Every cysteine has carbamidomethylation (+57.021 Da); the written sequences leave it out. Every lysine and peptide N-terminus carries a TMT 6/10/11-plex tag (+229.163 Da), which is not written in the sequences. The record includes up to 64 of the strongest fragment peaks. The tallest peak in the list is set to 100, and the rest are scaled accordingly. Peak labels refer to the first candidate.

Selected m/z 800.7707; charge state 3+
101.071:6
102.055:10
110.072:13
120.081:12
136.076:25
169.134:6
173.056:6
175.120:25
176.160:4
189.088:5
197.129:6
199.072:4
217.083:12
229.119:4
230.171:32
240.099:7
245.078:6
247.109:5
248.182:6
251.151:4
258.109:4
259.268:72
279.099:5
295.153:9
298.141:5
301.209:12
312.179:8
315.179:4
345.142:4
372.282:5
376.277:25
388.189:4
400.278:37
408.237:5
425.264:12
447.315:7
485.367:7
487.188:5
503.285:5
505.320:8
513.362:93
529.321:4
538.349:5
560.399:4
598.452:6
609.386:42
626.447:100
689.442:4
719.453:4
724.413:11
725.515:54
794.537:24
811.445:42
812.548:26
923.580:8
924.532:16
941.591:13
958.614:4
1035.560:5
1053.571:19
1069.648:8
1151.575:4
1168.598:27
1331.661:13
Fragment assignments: 626.45 is b4 | 513.36 is b3 | 725.52 is b5 | 609.39 is y5 | 811.45 is y7 | 400.28 is b2 | 230.17 is tag ion | 1168.60 is y10 | 812.55 is b6 | 175.12 is y1 | 136.08 is Y immonium | 794.54 is b6-H2O | 1053.57 is y9 | 924.53 is y8 | 110.07 is H immonium | 941.59 is b7 | 1331.66 is y11 | 301.21 is b1 | 217.08 is SE internal | 425.26 is y3 | 724.41 is y6 | 102.06 is E immonium | 295.15 is y2-NH3 | 1069.65 is b8 | 312.18 is y2 | 923.58 is b7-H2O | 240.10 is EQ-H2O internal | 485.37 is a3 | 598.45 is a4 | 101.07 is Q immonium | 245.08 is DE internal | 279.10 is YD internal | 372.28 is a2 | 538.35 is y4 | 189.09 is SE-CO internal | 1035.56 is y9-H2O | 408.24 is y3-NH3 | 258.11 is EQ internal | 251.15 is LH internal | 345.14 is SEQ internal | 199.07 is SE-H2O internal | 1151.58 is y10-NH3
Likeliest peptide: AVIIVSEQYDEISDAILHR
Conf.: 0.99
Other contenders: none found
Modified residues: only the fixed ones
Elemental formula: C104[13C]4H175N26[15N]O34
Bonds covered: 18 of 18
Species: Bacillus subtilis
Measured neutral mass: 2399.290 Da

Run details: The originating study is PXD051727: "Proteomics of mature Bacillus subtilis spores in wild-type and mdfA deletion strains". The material is from Bacillus subtilis PY79. Recorded for this sample: strain: PY79; material: mature spores; extract: high pH reversed-phase peptide fraction; fraction: 3. Peptides were generated by digestion with trypsin. The instrument in this experiment was Orbitrap Fusion.